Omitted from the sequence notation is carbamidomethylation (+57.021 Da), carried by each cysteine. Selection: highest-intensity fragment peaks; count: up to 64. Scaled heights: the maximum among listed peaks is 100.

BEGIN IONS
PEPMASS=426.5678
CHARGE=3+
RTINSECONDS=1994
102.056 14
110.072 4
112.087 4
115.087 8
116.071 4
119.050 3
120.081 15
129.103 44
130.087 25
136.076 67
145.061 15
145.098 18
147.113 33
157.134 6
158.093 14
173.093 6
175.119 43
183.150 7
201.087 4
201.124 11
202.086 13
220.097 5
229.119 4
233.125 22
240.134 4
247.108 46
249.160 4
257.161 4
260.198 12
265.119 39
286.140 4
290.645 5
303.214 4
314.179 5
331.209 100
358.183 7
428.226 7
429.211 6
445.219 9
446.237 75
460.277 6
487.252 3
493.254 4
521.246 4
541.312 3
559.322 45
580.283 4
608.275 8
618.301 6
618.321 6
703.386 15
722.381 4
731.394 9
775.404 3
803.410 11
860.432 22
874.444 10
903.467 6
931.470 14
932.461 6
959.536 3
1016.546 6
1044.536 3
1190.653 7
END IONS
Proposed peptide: SGGSRYPIEALK
Reliability: 99%
Runners-up: n/a
Error: +3.1 ppm
Cleavages seen: 7 of 11
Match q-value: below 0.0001
Measured neutral mass: 1276.682 Da
What each peak is:
| m/z | ion |
|---|---|
| 147.11 | y1+ |
| 260.20 | y2+ |
| 460.28 | y4+ |
| 1190.65 | y11+ |
| 145.06 | b2+ |
| 445.22 | b5+ |
| 608.28 | b6+ |
| 129.10 | y1-H2O+ |
| 130.09 | y1-NH3+ |
| 580.28 | a6+ |
| 102.06 | Imm-E |
| 112.09 | Imm-R-NH3 |
| 136.08 | Imm-Y |
Probable second peptide in the scan: EYLDGVR, 2+, precursor 426.22. Ions: y1+ 175.12, y3+ 331.21, y4+ 446.24, y5+ 559.32, y6+ 722.38

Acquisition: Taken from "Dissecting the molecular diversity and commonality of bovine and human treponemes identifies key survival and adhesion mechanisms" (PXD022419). Conditions of this sample: material: cell pellet. Cleaved with trypsin. The peptides were measured on Q Exactive.